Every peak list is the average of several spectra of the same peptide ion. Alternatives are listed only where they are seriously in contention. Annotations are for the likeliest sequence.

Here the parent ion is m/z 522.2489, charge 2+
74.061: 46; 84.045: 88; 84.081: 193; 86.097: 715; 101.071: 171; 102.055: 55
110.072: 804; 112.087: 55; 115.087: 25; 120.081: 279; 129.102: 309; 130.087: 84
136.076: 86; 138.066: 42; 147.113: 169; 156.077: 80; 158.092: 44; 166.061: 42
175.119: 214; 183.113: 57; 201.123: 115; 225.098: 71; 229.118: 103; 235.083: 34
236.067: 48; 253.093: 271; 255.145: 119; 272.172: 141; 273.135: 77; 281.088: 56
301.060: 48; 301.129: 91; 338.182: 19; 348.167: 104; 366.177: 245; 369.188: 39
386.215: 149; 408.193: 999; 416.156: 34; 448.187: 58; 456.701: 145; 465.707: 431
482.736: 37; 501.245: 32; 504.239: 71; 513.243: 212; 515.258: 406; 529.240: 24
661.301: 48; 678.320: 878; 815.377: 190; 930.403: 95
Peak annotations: y1 (175.119), y2 (272.172), y3 (386.215), y4 (515.258), y5 (678.320), y6 (815.377), y6++ (408.193), y7 (930.403), y7++ (465.707), b2 (229.118), b3 (366.177), b4 (529.240), y1-NH3 (158.092), y2-NH3 (255.145), y3-NH3 (369.188), y7-H2O++ (456.701), b3-H2O (348.167), a2 (201.123), a3 (338.182), a4 (501.245), precursor-H2O++ (513.243), internal DH-CO (225.098), internal DH (253.093), internal HY-CO (273.135), internal HY (301.129), internal DHY (416.156), immonium E-H2O (84.045), immonium L/I (86.097), immonium E (102.055), immonium H (110.072), immonium R-NH3 (112.087), immonium Y (136.076)
Sequence: IDHYENPR
Posterior probability: 0.99
Modifications: none | Molecular formula: C45H66N14O15 | Theoretical neutral mass: 1042.4832 Da | Bond coverage: 7 of 7 | Taxon: Escherichia coli | Residues whose order the peaks leave open: none

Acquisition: Species of origin: Escherichia coli. Which fragmentation method? HCD.